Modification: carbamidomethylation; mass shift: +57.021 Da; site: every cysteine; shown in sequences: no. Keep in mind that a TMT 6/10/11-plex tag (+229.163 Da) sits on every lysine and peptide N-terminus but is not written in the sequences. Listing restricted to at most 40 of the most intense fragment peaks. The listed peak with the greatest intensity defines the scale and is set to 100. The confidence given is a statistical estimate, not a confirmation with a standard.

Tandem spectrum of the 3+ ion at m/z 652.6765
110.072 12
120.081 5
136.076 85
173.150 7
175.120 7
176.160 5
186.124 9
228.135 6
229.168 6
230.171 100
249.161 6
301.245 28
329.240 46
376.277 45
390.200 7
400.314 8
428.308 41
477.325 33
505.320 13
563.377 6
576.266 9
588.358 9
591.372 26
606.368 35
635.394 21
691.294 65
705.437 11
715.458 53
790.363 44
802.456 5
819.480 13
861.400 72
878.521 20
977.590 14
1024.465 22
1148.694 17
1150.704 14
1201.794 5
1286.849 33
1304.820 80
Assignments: y1 +K (376.277); y2 +T (477.325); y3 +E (606.368); y4 +V (705.437); y5 +N (819.480); b1 +C (390.200); b3 +AD (576.266); b4 +D (691.294); b5 +V (790.363); b6 +A (861.400); b7 +Y (1024.465); y3-H2O (588.358); y5-NH3 (802.456); int. IN (228.135); immonium Y (136.076); tag ion (230.171)
Proposed peptides:
  CADDVAYINVETK - 0.99
PTMs: only the fixed ones
Molecular formula: C79[13C]8H140N18[15N]2O28S
Monoisotopic mass: 1955.0076 Da
Precursor error: +0.0 ppm
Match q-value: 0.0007
Protein match: GSK3B-interacting protein (GSKIP, Q9P0R6)
Residues: 59-71
Species: Homo sapiens
Neutral mass: 1955.008 Da
Stretches of unproven order: A2-D3

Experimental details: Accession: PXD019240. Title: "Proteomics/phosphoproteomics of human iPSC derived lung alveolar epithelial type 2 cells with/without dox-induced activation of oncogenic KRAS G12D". Derived from Homo sapiens. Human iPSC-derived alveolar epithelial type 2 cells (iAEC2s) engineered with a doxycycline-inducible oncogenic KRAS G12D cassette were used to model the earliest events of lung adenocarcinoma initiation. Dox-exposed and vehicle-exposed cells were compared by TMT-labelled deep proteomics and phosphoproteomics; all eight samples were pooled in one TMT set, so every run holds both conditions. The sample: strain: iPSC line with NKX2-1 GFP and SFTPC tdTomato reporters; material: iPSC-derived alveolar epithelial type 2 cells; genotype: doxycycline-inducible KRAS G12D in AAVS1; extract: whole proteome; tmt mix: doxycycline vs vehicle. The peptides result from digestion with trypsin. Spectra were acquired on Q Exactive HF-X. Where isotope peaks gave a fragment's charge, it was converted to its singly charged m/z.